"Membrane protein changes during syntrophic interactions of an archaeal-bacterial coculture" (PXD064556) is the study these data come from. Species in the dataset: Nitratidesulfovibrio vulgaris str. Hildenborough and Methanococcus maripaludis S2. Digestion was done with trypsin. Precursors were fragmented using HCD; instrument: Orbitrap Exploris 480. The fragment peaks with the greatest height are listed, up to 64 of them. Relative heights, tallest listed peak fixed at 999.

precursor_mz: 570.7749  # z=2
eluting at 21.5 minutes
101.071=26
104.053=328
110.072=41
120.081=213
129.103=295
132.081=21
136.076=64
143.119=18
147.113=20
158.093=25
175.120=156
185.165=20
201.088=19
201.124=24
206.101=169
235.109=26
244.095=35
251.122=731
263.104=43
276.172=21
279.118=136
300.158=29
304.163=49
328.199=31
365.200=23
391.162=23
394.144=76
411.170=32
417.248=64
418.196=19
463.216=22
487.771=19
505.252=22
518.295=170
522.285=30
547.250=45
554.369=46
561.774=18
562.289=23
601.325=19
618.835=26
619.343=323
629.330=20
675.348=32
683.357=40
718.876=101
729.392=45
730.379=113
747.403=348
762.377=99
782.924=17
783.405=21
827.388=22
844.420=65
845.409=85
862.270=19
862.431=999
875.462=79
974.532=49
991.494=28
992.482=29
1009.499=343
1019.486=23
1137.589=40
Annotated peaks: {"y1 +R": 175.120, "y2 +E": 304.163, "y3 +L": 417.248, "y4 +T": 518.295, "y5 +T": 619.343, "y6 +Q": 747.403, "y7 +D": 862.431, "y8 +F": 1009.499, "y8^2": 505.252, "b2 +MF": 279.118, "b3 +D": 394.144, "y1-NH3": 158.093, "y6-H2O": 729.392, "y6-NH3": 730.379, "y6-H2O^2": 365.200, "y7-H2O": 844.420, "y7-NH3": 845.409, "y8-H2O": 991.494, "a2": 251.122, "precursor-H2O^2": 561.774, "internal FD-CO": 235.109, "internal DQ": 244.095, "internal FD": 263.104, "internal FDQ": 391.162, "imm Q": 101.071, "imm M": 104.053, "imm F": 120.081}
Candidates: {"MFDQTTLER": 0.99}
Intensity explained: 73% | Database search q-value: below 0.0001 | Protein: Peptidase, M29 family (DVU_0759, Q72E20) | Taxon: Nitratidesulfovibrio vulgaris | Precursor neutral mass: 1139.535 Da | Stretches of unproven order: none
Likely interfering peptide: FKAEVYVLSKEEGGR, charge 3, m/z 571.31; its peaks: b2 276.172, y5 547.250, y6 675.348, y7 762.377, y8 875.462, y9 974.532, y10 1137.589